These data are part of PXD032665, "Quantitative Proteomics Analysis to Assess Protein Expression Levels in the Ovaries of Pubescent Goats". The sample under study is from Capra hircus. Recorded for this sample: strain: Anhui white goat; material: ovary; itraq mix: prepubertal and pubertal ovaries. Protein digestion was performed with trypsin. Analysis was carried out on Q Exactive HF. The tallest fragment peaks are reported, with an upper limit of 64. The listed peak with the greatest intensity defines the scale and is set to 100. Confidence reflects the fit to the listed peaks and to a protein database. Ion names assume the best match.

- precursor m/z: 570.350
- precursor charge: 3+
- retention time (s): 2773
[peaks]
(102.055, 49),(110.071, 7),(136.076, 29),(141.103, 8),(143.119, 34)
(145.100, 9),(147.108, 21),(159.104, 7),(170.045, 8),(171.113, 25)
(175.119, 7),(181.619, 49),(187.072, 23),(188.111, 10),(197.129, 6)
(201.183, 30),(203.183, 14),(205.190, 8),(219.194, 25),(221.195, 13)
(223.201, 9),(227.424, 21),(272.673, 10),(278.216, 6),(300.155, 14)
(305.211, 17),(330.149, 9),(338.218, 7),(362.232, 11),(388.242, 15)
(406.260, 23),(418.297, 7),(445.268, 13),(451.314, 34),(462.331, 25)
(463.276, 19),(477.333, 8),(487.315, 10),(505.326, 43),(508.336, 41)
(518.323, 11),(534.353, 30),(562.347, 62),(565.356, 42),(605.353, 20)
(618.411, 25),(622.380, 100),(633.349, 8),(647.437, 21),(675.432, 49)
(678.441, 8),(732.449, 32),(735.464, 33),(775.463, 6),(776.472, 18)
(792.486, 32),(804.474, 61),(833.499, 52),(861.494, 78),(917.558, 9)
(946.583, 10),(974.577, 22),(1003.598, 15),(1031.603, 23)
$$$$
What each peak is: 451.314 y_1+ +K(itraq8), 565.356 y_2+ +N, 678.441 y_3+ +I, 735.464 y_4+ +G, 406.260 b_1+ +(itraq8)-T, 505.326 b_2+ +V, 618.411 b_3+ +L, 675.432 b_4+ +G, 861.494 b_5+ +E(cam), 974.577 b_6+ +L, 1031.603 b_7+ +G, 487.315 b_2-H2O+, 477.333 a_2+, 647.437 a_4+, 833.499 a_5+, 946.583 a_6+, 1003.598 a_7+, 305.211 whole tag
Proposed peptides:
1) (itraq8)-TVLGE(cam)LGINK(itraq8) (very weak)